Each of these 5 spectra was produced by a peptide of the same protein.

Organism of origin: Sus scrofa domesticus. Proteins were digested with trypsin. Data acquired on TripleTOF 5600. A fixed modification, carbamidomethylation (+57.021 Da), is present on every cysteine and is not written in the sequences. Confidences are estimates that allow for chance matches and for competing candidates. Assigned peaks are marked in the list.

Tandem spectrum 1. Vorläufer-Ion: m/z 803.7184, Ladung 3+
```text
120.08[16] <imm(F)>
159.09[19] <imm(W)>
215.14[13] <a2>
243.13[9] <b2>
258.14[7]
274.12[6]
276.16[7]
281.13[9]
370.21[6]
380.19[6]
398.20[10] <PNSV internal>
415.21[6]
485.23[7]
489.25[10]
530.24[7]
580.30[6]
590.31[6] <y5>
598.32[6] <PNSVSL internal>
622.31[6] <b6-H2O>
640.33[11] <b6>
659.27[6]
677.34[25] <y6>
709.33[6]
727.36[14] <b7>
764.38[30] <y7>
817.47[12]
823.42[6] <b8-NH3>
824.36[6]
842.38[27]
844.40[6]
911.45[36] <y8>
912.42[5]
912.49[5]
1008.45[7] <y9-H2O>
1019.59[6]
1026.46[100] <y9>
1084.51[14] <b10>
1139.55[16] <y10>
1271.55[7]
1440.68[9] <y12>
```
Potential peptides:
1. IEPNSVSLEDWLDFSSTNVEK	99%

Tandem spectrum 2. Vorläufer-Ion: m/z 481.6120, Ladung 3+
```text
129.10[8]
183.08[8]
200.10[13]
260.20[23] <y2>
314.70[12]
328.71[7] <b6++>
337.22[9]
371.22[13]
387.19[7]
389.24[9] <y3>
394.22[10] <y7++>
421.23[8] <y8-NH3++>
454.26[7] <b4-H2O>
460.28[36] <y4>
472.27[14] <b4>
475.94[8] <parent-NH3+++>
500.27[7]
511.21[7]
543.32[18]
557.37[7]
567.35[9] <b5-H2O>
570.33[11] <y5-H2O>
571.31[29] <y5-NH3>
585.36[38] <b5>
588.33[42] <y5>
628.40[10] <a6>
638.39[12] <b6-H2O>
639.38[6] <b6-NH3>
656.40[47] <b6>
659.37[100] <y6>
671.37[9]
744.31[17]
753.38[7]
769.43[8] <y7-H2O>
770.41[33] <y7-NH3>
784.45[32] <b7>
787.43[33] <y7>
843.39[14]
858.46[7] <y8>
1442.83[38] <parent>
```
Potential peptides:
1. LKETLAQAQAELK	99%

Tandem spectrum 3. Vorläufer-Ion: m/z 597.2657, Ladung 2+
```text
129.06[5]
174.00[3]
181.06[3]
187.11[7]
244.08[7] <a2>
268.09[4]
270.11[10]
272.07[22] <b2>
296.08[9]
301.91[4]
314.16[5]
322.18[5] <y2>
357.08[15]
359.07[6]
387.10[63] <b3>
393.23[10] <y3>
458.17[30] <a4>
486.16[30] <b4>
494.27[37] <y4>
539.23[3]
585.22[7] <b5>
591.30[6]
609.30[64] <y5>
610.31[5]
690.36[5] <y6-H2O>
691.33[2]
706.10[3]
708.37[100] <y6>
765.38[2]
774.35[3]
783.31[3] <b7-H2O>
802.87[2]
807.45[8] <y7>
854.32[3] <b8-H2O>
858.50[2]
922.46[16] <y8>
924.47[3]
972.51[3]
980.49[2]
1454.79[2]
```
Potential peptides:
1. (-17.03)-QCDVVDTAFR	99%

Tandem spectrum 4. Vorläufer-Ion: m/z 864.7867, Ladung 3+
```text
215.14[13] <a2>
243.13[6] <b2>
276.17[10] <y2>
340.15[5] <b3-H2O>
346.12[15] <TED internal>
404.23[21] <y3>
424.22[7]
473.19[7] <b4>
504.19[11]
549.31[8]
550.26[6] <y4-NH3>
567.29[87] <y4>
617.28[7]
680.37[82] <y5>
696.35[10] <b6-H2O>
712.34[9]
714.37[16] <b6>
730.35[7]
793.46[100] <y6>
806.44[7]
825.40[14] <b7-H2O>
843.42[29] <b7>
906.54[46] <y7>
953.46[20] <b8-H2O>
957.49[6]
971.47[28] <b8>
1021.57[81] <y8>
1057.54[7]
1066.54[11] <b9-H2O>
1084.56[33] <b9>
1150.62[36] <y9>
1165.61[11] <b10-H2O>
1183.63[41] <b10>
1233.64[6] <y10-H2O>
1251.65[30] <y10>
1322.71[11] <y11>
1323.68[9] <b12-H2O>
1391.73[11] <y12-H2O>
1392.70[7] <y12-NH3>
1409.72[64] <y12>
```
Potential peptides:
1. ELDDKLEQLVSATEDLLIYQTR	99%

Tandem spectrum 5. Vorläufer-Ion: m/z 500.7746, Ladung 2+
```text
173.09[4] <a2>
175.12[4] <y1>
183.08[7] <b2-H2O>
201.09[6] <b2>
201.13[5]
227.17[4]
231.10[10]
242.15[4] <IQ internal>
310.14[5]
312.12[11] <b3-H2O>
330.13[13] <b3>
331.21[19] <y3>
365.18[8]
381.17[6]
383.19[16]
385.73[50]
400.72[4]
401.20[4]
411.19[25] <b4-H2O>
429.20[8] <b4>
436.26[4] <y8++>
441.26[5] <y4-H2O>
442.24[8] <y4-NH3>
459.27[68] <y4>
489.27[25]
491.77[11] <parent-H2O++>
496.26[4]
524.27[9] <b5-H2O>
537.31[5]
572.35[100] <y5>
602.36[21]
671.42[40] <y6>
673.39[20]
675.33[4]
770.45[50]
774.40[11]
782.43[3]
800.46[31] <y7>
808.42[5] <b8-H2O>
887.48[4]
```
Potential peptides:
1. EAEVIQGVR	99%

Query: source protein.
Tektin (TEKT1, A0A4X1ULV5).

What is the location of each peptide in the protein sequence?
ELDDKLEQLVSATEDLLIYQTR (76-97), EAEVIQGVR (139-147), IEPNSVSLEDWLDFSSTNVEK (207-227), QCDVVDTAFR (256-265), LKETLAQAQAELK (351-363).

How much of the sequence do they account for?
75 of its 418 residues (18%).